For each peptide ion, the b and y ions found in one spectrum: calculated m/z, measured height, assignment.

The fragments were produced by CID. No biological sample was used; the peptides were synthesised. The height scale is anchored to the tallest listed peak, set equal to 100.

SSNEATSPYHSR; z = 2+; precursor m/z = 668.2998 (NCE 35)
262.151	5	y2
289.114	1	b3
373.683	1	y6^2
399.210	5	y3
418.157	5	b4
424.206	1	y7^2
459.725	1	y8^2
489.194	4	b5
524.246	2	y9^2
562.273	2	y4
581.244	12	b11^2
581.268	12	y10^2
590.242	4	b6
659.326	100	y5
677.274	1	b7
746.358	32	y6
774.326	1	b8
847.406	37	y7
918.443	25	y8
937.390	1	b9
1047.485	4	y9
1074.449	6	b10
1161.481	2	b11
1161.528	2	y10

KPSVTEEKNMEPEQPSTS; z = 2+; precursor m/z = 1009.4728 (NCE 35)
294.130	1	y3
313.187	1	b3
391.182	20	y4
412.255	1	b4
507.267	1	b9^2
513.303	1	b5
519.241	7	y5
624.282	2	y11^2
637.308	2	b11^2
642.346	6	b6
648.284	1	y6
685.835	1	b12^2
745.336	70	y7
750.356	2	b13^2
753.325	1	y13^2
771.388	8	b7
803.849	1	y14^2
814.385	42	b14^2
853.383	1	y15^2
862.912	8	b15^2
874.379	8	y8
899.483	13	b8
906.428	12	b16^2
945.425	12	y17^2
956.951	64	b17^2
1013.526	1	b9
1119.462	4	y10
1144.567	12	b10
1247.557	9	y11
1273.609	100	b11
1370.662	2	b12
1376.600	5	y12
1499.705	14	b13
1505.642	3	y13
1606.690	6	y14
1627.763	44	b14
1705.759	3	y15
1724.816	1	b15
1792.791	6	y16
1889.843	1	y17

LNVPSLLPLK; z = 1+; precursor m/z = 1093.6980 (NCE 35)
327.203	2	b3
357.250	27	y3
424.255	1	b4
470.334	22	y4
511.287	2	b5
583.418	5	y5
624.372	21	b6
670.450	2	y6
737.456	100	b7
767.503	91	y7
834.508	4	b8
866.571	21	y8
947.592	11	b9
980.614	3	y9

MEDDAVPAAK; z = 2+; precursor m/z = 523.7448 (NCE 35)
147.113	1	y1
218.150	1	y2
243.158	1	y5^2
261.090	6	b2
278.676	1	y6^2
289.187	1	y3
336.190	1	y7^2
376.117	33	b3
386.240	1	y4
458.225	7	y9^2
485.308	1	y5
556.345	1	y6
661.250	2	b6
671.372	100	y7
758.303	1	b7
786.399	6	y8
829.340	1	b8
900.377	19	b9
915.442	4	y9

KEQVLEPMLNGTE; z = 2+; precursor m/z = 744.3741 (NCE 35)
249.108	4	y2
258.145	3	b2
306.130	2	y3
364.203	1	b6^2
386.203	1	b3
420.173	4	y4
485.272	5	b4
533.257	6	y5
534.792	4	b9^2
591.813	1	b10^2
598.356	36	b5
620.324	7	b11^2
664.297	5	y6
670.848	89	b12^2
727.398	100	b6
761.350	86	y7
824.451	1	b7
890.392	35	y8
955.492	8	b8
1003.477	9	y9
1068.576	20	b9
1102.545	2	y10
1182.619	10	b10
1230.604	1	y11
1239.640	4	b11
1340.688	3	b12
1359.646	1	y12

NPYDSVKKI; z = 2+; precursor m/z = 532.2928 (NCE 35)
212.103	3	b2
244.184	1	y4^2
260.197	12	y2
287.700	1	y5^2
345.213	1	y6^2
375.166	8	b3
388.292	5	y3
426.745	23	y7^2
466.745	29	b8^2
475.271	100	y8^2
487.360	3	y4
490.193	10	b4
574.392	14	y5
577.225	2	b5
676.294	6	b6
689.419	18	y6
804.389	5	b7
852.483	10	y7
932.484	2	b8
949.535	2	y8

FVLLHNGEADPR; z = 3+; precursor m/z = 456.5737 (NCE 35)
175.119	2	y1
194.103	1	y3^2
229.622	1	y4^2
247.144	16	b2
272.172	73	y2
294.143	1	y5^2
305.689	1	b5^2
322.654	1	y6^2
360.228	3	b3
362.711	1	b6^2
379.675	1	y7^2
387.199	1	y3
391.221	1	b7^2
448.204	1	y8^2
473.312	1	b4
491.261	2	b9^2
504.746	6	y9^2
548.775	100	b10^2
561.289	65	y10^2
587.278	1	y5
610.823	2	y11^2
644.300	1	y6
724.414	1	b6
758.343	1	y7
781.436	1	b7
895.402	1	y8
910.478	1	b8
981.515	1	b9